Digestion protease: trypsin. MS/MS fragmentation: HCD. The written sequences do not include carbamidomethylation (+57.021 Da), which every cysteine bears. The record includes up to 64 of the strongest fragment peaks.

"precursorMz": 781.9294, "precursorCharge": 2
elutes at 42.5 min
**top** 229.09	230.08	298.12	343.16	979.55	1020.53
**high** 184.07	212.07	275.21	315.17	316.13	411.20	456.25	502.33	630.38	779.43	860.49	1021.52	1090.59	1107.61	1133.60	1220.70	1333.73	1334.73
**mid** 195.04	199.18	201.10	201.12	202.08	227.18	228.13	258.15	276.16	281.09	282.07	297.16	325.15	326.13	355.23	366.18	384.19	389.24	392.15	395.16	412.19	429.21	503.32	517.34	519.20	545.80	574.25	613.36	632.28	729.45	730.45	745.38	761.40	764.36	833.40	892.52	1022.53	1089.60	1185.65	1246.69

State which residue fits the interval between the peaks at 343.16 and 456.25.
Observed difference: 113.09. Matching residue: leucine or isoleucine (L/I). Residue mass: 113.08.

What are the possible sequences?
NDLLQSLFDEIKK 0.99

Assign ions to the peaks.
  199.18 internal LL-CO
  201.12 internal SL
  202.08 a2+
  212.07 b2-H2O+
  227.18 internal LL
  230.08 b2+
  275.21 y2+
  315.17 a3+
  325.15 b3-H2O+
  326.13 b3-NH3+
  343.16 b3+
  355.23 internal LLQ
  392.15 internal FDE
  456.25 b4+
  517.34 y4+
  545.80 y9-NH3++
  779.43 y6+
  892.52 y7+
  979.55 y8+
  1089.60 y9-H2O+
  1090.59 y9-NH3+
  1107.61 y9+
  1220.70 y10+
Probably mixed in: NNSLLCMVQLIEK (2+), giving b2+ 229.09, y2+ 276.16, b3+ 316.13, y3+ 389.24, b4+ 429.21, y4+ 502.33, y5+ 630.38, y6+ 729.45, y7+ 860.49, y8+ 1020.53, y9+ 1133.60, y10+ 1246.69, y11+ 1333.73